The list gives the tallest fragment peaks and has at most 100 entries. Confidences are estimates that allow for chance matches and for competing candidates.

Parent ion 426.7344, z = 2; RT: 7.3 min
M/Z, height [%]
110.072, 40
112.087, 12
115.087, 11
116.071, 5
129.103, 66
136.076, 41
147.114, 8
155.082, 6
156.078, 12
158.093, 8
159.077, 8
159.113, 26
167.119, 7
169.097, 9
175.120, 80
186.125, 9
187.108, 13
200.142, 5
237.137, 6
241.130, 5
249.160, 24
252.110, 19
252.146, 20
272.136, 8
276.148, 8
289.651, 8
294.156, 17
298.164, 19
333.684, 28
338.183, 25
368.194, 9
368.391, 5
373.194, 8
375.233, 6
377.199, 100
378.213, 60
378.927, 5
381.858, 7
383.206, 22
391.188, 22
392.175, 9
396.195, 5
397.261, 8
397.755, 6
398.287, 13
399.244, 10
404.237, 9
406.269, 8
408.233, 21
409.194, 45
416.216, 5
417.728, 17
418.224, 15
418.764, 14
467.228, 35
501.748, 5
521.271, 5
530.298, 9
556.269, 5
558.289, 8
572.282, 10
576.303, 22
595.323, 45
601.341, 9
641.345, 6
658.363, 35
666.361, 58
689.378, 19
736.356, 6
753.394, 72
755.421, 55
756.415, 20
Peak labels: 112.087 imm(R-NH3), 136.076 imm(Y), 158.093 y1-NH3, 159.077 internal SA, 159.113 a2, 169.097 b2-H2O, 175.120 y1, 187.108 b2, 200.142 internal AK, 289.651 y4-NH3^2, 298.164 y4^2, 333.684 y5^2, 338.183 y2, 368.194 y6-H2O^2, 377.199 y6^2, 416.216 internal SAKE, 417.728 p-H2O^2, 418.224 p-NH3^2, 467.228 y3, 595.323 y4, 666.361 y5, 736.356 y6-NH3, 753.394 y6
Match: VSAKEYR
Probability correct: 0.99
Mods: none
Precursor mass error: +4.8 ppm
Explained intensity: 46%
Source protein: methylmalonyl-CoA mutase (SAMN02745219_00420, A0A1M6BJS7)
Position in protein: 12-18

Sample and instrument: The sample was prepared from Desulfofundulus sp. TPOSR. Recorded for this sample: strain: TPOSR (DSM 110707); genome: GCF_011393055.1; material: cells; treatment: lactate (20 mM) as electron donor; time: mid-exponential phase. The digest was prepared with trypsin. Instrument = Orbitrap Exploris 480; fragmentation = HCD.